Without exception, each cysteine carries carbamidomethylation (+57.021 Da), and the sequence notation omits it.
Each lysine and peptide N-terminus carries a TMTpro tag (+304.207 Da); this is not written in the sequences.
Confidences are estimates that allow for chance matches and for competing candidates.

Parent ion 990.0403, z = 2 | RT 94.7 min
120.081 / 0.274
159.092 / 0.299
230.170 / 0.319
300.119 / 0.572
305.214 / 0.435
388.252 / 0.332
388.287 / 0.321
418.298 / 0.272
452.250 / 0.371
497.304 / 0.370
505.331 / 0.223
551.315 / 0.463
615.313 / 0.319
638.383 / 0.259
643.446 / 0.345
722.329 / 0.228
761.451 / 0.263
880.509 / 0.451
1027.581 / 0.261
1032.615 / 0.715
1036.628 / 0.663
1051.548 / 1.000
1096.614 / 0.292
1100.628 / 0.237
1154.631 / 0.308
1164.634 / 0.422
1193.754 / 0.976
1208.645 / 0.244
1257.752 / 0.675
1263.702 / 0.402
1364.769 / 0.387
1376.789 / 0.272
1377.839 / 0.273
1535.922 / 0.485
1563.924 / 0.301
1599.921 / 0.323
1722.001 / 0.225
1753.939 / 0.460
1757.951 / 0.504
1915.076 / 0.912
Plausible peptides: {"M(ox)YPLKPSWWF": "fair"}
Annotated peaks:
120.081 / 0.274 Imm-F
159.092 / 0.299 Imm-W
230.170 / 0.319 n/a
300.119 / 0.572 n/a
305.214 / 0.435 cleaved tag
388.252 / 0.332 n/a
388.287 / 0.321 n/a
418.298 / 0.272 n/a
452.250 / 0.371 b1
497.304 / 0.370 n/a
505.331 / 0.223 n/a
551.315 / 0.463 b2-CH4SO
615.313 / 0.319 b2
638.383 / 0.259 n/a
643.446 / 0.345 n/a
722.329 / 0.228 y5
761.451 / 0.263 b4-CH4SO
880.509 / 0.451 n/a
1027.581 / 0.261 n/a
1032.615 / 0.715 n/a
1036.628 / 0.663 n/a
1051.548 / 1.000 n/a
1096.614 / 0.292 n/a
1100.628 / 0.237 n/a
1154.631 / 0.308 y6
1164.634 / 0.422 n/a
1193.754 / 0.976 b5-CH4SO
1208.645 / 0.244 n/a
1257.752 / 0.675 b5
1263.702 / 0.402 n/a
1364.769 / 0.387 y8
1376.789 / 0.272 n/a
1377.839 / 0.273 b7-CH4SO
1535.922 / 0.485 n/a
1563.924 / 0.301 b8-CH4SO
1599.921 / 0.323 n/a
1722.001 / 0.225 n/a
1753.939 / 0.460 n/a
1757.951 / 0.504 n/a
1915.076 / 0.912 n/a

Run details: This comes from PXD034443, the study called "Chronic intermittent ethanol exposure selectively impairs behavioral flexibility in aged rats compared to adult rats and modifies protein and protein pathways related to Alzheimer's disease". The specimen is from Rattus norvegicus. The sample: material: hippocampus; time: aged (70 weeks old at start); tmt mix: ethanol gavage and water gavage rats; fraction: 24. Protease: trypsin. Spectra from Q Exactive HF.